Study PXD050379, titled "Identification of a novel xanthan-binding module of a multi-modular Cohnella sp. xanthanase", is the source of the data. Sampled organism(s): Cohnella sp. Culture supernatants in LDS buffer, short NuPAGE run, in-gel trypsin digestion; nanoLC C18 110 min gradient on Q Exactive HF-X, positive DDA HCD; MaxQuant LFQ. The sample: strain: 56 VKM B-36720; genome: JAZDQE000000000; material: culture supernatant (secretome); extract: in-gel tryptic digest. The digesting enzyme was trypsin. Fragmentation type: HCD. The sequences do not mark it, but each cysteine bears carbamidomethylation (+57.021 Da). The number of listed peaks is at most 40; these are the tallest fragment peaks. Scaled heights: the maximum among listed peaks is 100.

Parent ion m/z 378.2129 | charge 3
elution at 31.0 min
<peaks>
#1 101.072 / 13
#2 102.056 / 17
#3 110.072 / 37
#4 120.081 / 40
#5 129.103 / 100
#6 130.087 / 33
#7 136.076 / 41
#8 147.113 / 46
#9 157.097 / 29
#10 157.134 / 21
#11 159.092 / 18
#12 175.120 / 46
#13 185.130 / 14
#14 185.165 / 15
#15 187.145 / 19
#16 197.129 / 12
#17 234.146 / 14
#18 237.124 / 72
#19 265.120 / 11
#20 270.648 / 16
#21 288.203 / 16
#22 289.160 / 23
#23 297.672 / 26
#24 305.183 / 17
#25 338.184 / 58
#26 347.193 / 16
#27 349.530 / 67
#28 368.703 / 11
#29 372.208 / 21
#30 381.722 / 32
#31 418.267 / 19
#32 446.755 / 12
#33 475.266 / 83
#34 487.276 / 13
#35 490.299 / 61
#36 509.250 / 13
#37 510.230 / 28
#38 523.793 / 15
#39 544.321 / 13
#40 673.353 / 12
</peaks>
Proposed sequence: LKTDEQIASK
Posterior probability: 80%
Close rivals: QELTDKLASK (10%)
Measured neutral mass: 1131.617 Da
Ion assignments under the best match: 101.072 = imm. Q; 102.056 = imm. E; 129.103 = y1-H2O; 130.087 = y1-NH3; 147.113 = y1; 234.146 = y2; 305.183 = y3; 338.184 = y6++; 372.208 = precursor-H2O+++; 418.267 = y4